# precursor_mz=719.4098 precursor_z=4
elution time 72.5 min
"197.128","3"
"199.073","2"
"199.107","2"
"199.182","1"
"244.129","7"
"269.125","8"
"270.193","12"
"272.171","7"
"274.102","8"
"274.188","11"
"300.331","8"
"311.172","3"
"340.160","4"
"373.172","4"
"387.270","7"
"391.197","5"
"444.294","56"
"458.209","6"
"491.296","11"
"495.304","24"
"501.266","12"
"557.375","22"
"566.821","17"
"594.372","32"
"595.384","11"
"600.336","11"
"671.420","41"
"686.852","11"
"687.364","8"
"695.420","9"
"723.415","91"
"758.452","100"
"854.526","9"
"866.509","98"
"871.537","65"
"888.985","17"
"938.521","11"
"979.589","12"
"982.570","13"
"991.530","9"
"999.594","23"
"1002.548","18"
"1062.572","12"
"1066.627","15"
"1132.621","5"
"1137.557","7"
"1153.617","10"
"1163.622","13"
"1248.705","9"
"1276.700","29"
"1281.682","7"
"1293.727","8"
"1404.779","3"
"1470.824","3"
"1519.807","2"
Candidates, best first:
  RLPQVEPGNATLKDSLGVQLSNLGIVR, 0.99
Modified residues: none
Chemical formula: C125H216N38O39
Precursor error: +0.5 ppm
From protein: Breast cancer type 1 susceptibility protein homolog (Brca1, P48754)
Position in protein: 136-162
Measured neutral mass: 2873.610 Da
Stretches of unproven order: R1-L2, P3-Q4, P7-N9, S15-G17, V26-R27
Matched peaks: y2 274.19, y3 387.27, y4 444.29, y5 557.38, y6 671.42, y7 758.45, y8 871.54, y9 999.59, y14 1470.82, b2 270.19, b4 495.30, b5 594.37, b6 723.42, b9 991.53, b10 1062.57, b11 1163.62, b12 1276.70, b14 1519.81, b17++ 888.99, b18++ 938.52, b19++ 1002.55, y9-NH3 982.57, y9-H2O++ 491.30, y22-NH3++ 1132.62, a6 695.42, a12 1248.71, internal KD 244.13, internal PGN 269.13, internal PGNA 340.16, internal DSLG 373.17

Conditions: Taxonomy: Mus musculus. Sample details: material: nuclear extract; extract: GFP-trap immunoprecipitate. Digestion enzyme: trypsin. Precursors were fragmented using HCD; instrument: Q Exactive HF-X.